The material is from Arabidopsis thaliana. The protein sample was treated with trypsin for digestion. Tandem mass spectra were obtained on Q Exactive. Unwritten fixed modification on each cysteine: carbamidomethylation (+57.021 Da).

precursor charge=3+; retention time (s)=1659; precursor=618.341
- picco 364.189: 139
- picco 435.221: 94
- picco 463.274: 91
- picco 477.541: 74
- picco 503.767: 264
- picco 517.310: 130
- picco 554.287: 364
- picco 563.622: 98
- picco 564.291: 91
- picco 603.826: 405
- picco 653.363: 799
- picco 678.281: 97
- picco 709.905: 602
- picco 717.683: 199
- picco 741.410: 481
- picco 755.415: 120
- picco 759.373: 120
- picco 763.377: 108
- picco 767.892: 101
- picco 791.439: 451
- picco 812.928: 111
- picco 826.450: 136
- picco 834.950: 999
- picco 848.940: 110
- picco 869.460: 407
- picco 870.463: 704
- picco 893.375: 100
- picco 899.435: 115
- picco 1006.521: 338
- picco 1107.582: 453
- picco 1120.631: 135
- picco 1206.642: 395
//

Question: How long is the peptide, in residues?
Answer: Peptide length = 16 residues.

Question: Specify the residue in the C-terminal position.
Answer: Arginine, written R.

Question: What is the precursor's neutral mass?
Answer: In daltons, 1852.001, from (m/z − 1.00728) × 3.

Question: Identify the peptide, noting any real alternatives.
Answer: IASYLVVTHQHSTIQR
ID confidence: very high, 99%
Other candidates: none found

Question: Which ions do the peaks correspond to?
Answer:
517.310  y4
741.410  y6 +HS
869.460  y7 +Q
1006.521  y8 +H
503.767  y8++
1107.582  y9 +T
554.287  y9++
1206.642  y10 +V
603.826  y10++
653.363  y11++ +V
709.905  y12++ +L
791.439  y13++ +Y
834.950  y14++ +S
870.463  y15++ +A
435.221  b4
826.450  y14-NH3++
364.189  internal-SYL

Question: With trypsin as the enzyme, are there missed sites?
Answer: No site was missed.